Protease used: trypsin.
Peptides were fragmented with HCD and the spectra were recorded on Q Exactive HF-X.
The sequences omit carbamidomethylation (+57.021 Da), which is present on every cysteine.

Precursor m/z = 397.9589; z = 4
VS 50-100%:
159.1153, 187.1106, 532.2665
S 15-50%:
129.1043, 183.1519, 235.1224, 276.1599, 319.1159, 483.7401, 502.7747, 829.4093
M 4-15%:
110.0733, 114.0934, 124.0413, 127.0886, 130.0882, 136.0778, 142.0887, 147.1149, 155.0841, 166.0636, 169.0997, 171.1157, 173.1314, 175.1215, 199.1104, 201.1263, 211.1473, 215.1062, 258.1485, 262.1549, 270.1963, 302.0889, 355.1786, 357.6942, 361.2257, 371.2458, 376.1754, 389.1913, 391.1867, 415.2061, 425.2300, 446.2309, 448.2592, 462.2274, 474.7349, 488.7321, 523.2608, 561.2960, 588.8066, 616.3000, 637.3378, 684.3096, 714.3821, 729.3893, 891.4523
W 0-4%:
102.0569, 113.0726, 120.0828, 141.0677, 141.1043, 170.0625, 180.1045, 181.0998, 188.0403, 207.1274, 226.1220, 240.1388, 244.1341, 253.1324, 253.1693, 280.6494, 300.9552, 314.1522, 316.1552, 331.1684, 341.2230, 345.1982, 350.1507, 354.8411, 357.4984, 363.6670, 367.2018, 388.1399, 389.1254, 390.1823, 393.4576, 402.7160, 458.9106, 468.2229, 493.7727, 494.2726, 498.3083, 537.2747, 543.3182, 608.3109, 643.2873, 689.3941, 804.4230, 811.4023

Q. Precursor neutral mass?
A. 1587.806 Da, obtained as 4 × (m/z − 1.00728).

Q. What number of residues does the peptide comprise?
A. A total of 14 residues.

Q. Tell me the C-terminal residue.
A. Lysine (K).

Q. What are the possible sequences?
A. DVTPIPHN(+0.98)GCRPPK
Conf.: firm, 99%
Alternatives: none in contention

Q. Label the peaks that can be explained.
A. 110.0733 [imm. H], 129.1043 [y1-H2O+], 130.0882 [y1-NH3+], 147.1149 [y1+], 171.1157 [y3++], 187.1106 [a2+], 215.1062 [b2+], 316.1552 [b3+], 341.2230 [y3+], 350.1507 [internal PHN(+0.98)], 355.1786 [y9+++], 357.6942 [y6++], 393.4576 [p-H2O++++], 415.2061 [y7++], 425.2300 [y11+++], 458.9106 [y12+++], 483.7401 [y8++], 532.2665 [y9++], 588.8066 [y10++], 637.3378 [y11++], 714.3821 [y6+], 829.4093 [y7+]

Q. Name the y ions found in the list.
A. y1, y3, y6, y7, y8, y9, y10, y11 and y12.